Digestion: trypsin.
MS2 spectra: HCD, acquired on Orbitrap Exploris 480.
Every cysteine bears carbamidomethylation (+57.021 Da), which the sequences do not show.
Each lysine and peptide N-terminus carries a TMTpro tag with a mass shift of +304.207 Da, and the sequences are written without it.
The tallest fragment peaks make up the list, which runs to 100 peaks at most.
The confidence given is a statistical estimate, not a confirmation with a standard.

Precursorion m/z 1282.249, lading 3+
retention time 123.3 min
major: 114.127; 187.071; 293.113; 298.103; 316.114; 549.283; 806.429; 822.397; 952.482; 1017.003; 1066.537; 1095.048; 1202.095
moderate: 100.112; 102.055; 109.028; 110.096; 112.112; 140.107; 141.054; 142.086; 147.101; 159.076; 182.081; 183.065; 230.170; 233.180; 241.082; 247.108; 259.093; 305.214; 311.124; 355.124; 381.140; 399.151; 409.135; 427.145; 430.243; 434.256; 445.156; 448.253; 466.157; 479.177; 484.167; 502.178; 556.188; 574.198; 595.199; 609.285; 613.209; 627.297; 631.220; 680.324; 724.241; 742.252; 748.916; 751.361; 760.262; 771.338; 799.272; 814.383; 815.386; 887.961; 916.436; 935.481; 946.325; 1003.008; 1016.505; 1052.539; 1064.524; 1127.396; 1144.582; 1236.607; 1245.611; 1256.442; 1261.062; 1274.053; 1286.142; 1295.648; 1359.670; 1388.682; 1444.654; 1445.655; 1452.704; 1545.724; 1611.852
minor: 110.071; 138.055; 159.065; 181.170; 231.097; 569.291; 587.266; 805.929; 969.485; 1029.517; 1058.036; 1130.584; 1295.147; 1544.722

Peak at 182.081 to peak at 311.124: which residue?
Observed difference: 129.043. Matching residue: glutamate (E). Residue mass: 129.043.

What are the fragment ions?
{"y1 +Y": 182.081, "y2 +E": 311.124, "y10": 1127.396, "y11 +E": 1256.442, "b1 +E": 434.256, "b2 +D": 549.283, "b3 +M": 680.324, "b4 +A": 751.361, "b5 +A": 822.397, "b6 +L": 935.481, "b7 +E": 1064.524, "b8 2+ +K": 748.916, "b9 +D": 1611.852, "b9 2+": 806.429, "b10 2+ +Y": 887.961, "b11 2+ +E": 952.482, "b12 2+ +E": 1017.003, "b13 2+ +V": 1066.537, "b14 2+ +G": 1095.048, "b15 2+ +V": 1144.582, "b16 2+ +D": 1202.095, "b17 2+ +S": 1245.611, "b18 2+ +V": 1295.147, "b19 2+ +E": 1359.670, "b21 2+ +GE": 1452.704, "b23 2+ +GE": 1545.724, "y2-H2O": 293.113, "y4-H2O": 479.177, "b17-H2O 2+": 1236.607, "b18-H2O 2+": 1286.142, "int. EG-CO": 159.076, "int. EG": 187.071, "int. EE-CO": 231.097, "int. EE-H2O": 241.082, "int. EE": 259.093, "int. EGE-H2O": 298.103, "int. EGE": 316.114, "int. EGEE": 445.156, "immonium E": 102.055, "tag ion": 305.214, "b18 2+ M+1": 1295.648}

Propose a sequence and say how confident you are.
EDMAALEKDYEEVGVDSVEGEGEEEGEEY
ID confidence: 0.99